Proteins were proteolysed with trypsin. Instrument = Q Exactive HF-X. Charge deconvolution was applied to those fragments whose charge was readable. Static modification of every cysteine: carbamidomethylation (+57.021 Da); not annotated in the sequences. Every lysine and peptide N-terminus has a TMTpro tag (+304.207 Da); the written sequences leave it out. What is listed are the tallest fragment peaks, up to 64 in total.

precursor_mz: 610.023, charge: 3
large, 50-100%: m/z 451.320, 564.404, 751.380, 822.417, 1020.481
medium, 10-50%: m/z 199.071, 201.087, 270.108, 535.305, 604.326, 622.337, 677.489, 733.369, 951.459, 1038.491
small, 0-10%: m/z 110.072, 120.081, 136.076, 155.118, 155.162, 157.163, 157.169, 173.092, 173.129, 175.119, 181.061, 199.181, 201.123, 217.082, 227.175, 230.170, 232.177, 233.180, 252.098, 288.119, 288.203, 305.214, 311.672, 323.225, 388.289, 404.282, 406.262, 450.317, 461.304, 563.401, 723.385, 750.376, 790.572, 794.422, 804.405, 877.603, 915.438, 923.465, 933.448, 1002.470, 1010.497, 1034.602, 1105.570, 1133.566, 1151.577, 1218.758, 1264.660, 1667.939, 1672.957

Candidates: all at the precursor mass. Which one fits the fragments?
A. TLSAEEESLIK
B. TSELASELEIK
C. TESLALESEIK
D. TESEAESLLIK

Choice D, TESEAESLLIK.

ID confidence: very high
Peak assignments:
451.320: y(1)
564.404: y(2)
751.380: b(4)
1020.481: b(7)-H2O
822.417: b(5)
1038.491: b(7)
677.489: y(3)
951.459: b(6)
733.369: b(4)-H2O
270.108: internal SEA-H2O
535.305: b(2)
199.071: internal ES-H2O
622.337: b(3)
201.087: internal EA
604.326: b(3)-H2O
804.405: b(5)-H2O
1133.566: b(8)-H2O
199.181: internal LL-CO
305.214: whole tag
406.262: b(1)
1151.577: b(8)
933.448: b(6)-H2O
217.082: internal ES
173.129: internal SL-CO
723.385: a(4)
201.123: internal SL
790.572: y(4)
288.119: internal SEA
227.175: internal LL
877.603: y(5)
1010.497: a(7)
794.422: a(5)
923.465: a(6)
173.092: internal EA-CO
1264.660: b(9)